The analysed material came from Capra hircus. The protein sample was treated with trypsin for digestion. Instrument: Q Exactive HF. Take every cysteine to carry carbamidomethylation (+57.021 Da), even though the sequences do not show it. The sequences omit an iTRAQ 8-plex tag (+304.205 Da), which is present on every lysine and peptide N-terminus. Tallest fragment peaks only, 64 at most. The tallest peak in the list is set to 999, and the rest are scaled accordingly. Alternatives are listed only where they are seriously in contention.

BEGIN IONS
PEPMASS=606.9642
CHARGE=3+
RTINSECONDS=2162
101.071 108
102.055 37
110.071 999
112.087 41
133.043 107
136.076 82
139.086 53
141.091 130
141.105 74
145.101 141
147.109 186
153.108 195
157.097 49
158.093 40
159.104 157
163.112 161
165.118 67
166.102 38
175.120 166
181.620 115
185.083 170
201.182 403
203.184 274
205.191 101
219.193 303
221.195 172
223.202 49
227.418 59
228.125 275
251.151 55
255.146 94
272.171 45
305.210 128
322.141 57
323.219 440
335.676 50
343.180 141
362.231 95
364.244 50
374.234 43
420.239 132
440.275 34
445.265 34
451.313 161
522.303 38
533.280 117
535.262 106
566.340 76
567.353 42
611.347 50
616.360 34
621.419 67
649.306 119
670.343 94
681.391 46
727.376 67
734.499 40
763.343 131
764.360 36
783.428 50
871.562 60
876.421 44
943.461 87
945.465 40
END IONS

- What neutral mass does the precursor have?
  (m/z − 1.00728) × 3 = 1817.871 Da.

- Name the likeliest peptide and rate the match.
  DDNNLCLHFNPR
Conf.: almost certain, 99%

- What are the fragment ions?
  m/z 110.071: imm H
m/z 175.120: y1
m/z 420.239: b1
m/z 763.343: b4
m/z 305.210: tag ion
m/z 649.306: b3
m/z 533.280: y4
m/z 133.043: imm C(cam)
m/z 535.262: b2
m/z 255.146: y2-NH3
m/z 670.343: y5
m/z 943.461: y7
m/z 783.428: y6
m/z 335.676: y5++
m/z 272.171: y2
m/z 876.421: b5
m/z 112.087: imm R-NH3
m/z 158.093: y1-NH3